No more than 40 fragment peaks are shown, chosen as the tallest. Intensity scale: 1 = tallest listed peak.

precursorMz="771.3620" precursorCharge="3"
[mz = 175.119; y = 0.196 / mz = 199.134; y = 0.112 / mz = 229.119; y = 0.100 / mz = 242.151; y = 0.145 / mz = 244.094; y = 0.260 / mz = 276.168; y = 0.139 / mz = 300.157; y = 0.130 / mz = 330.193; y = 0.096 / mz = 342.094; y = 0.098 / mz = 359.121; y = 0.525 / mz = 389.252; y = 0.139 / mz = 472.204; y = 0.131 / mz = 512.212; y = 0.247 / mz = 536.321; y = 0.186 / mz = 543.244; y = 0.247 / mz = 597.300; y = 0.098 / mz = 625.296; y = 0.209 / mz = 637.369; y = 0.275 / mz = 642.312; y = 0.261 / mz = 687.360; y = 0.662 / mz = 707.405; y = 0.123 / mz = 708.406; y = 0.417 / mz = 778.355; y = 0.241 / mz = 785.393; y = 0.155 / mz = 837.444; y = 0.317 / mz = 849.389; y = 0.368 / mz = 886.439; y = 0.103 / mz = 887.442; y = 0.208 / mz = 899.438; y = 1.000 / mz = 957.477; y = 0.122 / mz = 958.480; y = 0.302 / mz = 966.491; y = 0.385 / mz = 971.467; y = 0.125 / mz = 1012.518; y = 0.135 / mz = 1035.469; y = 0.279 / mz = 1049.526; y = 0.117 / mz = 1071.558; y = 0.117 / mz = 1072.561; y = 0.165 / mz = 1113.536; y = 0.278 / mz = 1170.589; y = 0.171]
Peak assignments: 175.119 -> y(1), 229.119 -> int DI, 244.094 -> b(2), 276.168 -> y(2), 300.157 -> int DIA, 342.094 -> b(3)-NH3, 359.121 -> b(3), 389.252 -> y(3), 472.204 -> b(4), 536.321 -> y(4), 543.244 -> b(5), 637.369 -> y(5), 642.312 -> b(6), 708.406 -> y(6), 837.444 -> y(7), 966.491 -> y(8), 1049.526 -> y(9)-CH4SO, 1113.536 -> y(9)
Rank 1: DQDIAVIGGGDSAM(+15.99)EEATFLTR
How sure: very high
Monoisotopic mass: 2311.0638 Da | Backbone bonds with an ion: 14 of 21 | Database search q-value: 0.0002 | From protein: Thioredoxin reductase (trxB, P9WHH1) | Species: Mycobacterium tuberculosis | Precursor neutral mass: 2311.064 Da | Order taken from the database: D1-Q2, I7-A13
Probably co-isolated: DGAGAGTIPDPFGGPGR, 2+, precursor 771.37. Ions: 687.360 -> y(7), 899.438 -> y(9), 1012.518 -> y(10), 1170.589 -> y(12)

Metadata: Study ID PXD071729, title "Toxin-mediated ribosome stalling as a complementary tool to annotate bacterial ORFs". Sample: Mycobacterium tuberculosis H37Rv. Digestion was done with trypsin. These spectra were measured on Orbitrap Eclipse.